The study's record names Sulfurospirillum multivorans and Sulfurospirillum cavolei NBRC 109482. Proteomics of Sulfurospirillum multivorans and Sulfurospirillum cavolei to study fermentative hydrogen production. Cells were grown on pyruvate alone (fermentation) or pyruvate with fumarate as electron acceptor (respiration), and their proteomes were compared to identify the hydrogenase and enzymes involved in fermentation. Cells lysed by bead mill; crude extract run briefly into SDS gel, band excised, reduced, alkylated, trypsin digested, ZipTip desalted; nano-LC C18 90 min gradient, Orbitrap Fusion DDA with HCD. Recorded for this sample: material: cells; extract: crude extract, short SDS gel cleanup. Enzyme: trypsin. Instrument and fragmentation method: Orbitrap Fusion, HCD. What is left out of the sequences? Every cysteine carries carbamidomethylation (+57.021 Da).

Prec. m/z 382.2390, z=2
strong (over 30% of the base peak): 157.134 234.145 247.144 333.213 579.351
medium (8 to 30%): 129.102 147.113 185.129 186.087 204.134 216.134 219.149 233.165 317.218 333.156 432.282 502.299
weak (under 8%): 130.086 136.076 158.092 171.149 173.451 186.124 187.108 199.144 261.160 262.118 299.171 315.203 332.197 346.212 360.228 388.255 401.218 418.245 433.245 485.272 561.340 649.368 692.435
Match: AIFVVSK
Estimated probability: 0.99
Modifications: none | Molecular formula: C37H62N8O9 | Matched intensity: 77% | Bond coverage: 6 of 6 | Protein match: Thiol peroxidase (tpx, A0AA86E3E9) | Location: 133-139 | Measured neutral mass: 762.463 Da | Stretches of unproven order: none
Annotated peaks: 157.134 [a2], 234.145 [y2], 333.213 [y3], 247.144 [int(FV)], 579.351 [y5], 219.149 [int(FV-CO)], 147.113 [y1], 129.102 [y1-H2O], 185.129 [b2], 432.282 [y4], 216.134 [y2-H2O], 346.212 [int(FVV)], 130.086 [y1-NH3], 187.108 [int(VS)], 315.203 [y3-H2O], 433.245 [int(FVVS)], 171.149 [int(VV-CO)], 199.144 [int(VV)], 360.228 [int(IFV)], 692.435 [y6], 561.340 [y5-H2O], 332.197 [b3]
Further peaks fit a co-eluting peptide: LFNAIGK [z=2] - 204.134 [y2], 261.160 [b2], 317.218 [y3], 388.255 [y4], 502.299 [y5], 649.368 [y6]